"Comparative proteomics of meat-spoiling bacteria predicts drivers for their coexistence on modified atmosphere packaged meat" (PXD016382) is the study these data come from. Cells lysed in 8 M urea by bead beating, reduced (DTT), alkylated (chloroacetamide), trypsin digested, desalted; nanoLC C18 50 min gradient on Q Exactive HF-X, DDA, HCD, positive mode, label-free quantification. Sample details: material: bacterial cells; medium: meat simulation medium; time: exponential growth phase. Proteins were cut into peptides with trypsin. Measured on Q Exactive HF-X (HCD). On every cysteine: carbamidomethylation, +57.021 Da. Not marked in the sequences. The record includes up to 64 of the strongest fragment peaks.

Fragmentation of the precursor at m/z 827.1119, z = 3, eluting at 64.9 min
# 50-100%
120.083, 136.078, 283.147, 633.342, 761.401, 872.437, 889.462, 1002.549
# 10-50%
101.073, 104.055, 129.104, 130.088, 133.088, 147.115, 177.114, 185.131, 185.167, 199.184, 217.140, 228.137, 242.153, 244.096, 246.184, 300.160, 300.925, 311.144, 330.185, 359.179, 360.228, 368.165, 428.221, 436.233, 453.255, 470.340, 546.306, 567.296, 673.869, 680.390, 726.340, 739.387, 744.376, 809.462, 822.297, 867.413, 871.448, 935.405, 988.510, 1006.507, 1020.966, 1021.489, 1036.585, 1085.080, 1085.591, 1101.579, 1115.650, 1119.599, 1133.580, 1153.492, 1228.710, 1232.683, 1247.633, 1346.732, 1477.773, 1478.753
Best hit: FYGILTHSSLLNMLQQSWNVK [99%]
PTMs: none
Chemical formula: C114H175N29O31S
Matched intensity: 74%
Cleavages seen: 14 of 20
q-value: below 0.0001
From protein: Cyclic di-AMP binding protein CbpA (cbpA, A0A2R7ZVN0)
Position in protein: 109-129
Species: Carnobacterium divergens
Measured neutral mass: 2478.314 Da
Fragment assignments: y1+ at 147.115; y2+ at 246.184; y3+ at 360.228; y4+ at 546.306; y5+ at 633.342; y6+ at 761.401; y7+ at 889.462; y8+ at 1002.549; y9+ at 1133.580; y9++ at 567.296; y10+ at 1247.633; y19++ at 1085.080; b2+ at 311.144; b3+ at 368.165; b9+ at 1006.507; b10+ at 1119.599; b11+ at 1232.683; b12+ at 1346.732; b12++ at 673.869; b13+ at 1477.773; b13++ at 739.387; y1-H2O+ at 129.104; y1-NH3+ at 130.088; y6-NH3+ at 744.376; y7-H2O+ at 871.448; y7-NH3+ at 872.437; y7-H2O++ at 436.233; b9-H2O+ at 988.510; b10-H2O+ at 1101.579; a2+ at 283.147; internal LN at 228.137; internal LQ at 242.153; internal LNM at 359.179; imm. Q at 101.073; imm. M at 104.055; imm. F at 120.083; imm. Y at 136.078; y19++ 13C at 1085.591